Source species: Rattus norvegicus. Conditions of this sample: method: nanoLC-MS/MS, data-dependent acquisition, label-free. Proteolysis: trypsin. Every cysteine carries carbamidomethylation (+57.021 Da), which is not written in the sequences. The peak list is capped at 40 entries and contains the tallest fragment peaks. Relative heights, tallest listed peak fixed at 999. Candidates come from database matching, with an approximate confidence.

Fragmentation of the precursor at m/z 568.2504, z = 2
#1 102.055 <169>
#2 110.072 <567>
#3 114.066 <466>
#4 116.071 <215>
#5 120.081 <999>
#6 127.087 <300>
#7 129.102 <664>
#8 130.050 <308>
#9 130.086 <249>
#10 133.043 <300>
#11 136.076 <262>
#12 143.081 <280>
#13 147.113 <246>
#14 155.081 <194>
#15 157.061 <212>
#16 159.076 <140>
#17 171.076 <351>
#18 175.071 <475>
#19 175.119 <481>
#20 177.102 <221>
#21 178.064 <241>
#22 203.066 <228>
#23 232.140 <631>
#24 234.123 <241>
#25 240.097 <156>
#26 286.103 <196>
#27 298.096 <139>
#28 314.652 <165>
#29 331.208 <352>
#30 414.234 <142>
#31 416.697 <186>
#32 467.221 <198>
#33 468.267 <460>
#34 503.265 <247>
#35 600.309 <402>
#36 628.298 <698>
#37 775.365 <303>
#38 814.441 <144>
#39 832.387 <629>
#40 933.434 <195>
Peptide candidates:
* DSTGFCHVGR | 99%
PTMs: only the fixed ones
Elemental formula: C46H70N16O16S
Monoisotopic mass: 1134.4876 Da
Mass error: -1.2 ppm
Backbone bonds with an ion: 8 of 9
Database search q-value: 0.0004
Observed mass: 1134.486 Da
Order taken from the database: D1-S2
Labelled peaks:
110.07 → imm H
120.08 → imm F
133.04 → imm C(cam)
159.08 → internal-TG
175.07 → a2
175.12 → y1
203.07 → b2
232.14 → y2
286.10 → b3-H2O
298.10 → internal-CH
314.65 → y5++
331.21 → y3
416.70 → y7++
467.22 → y8++
468.27 → y4
628.30 → y5
775.37 → y6
832.39 → y7
933.43 → y8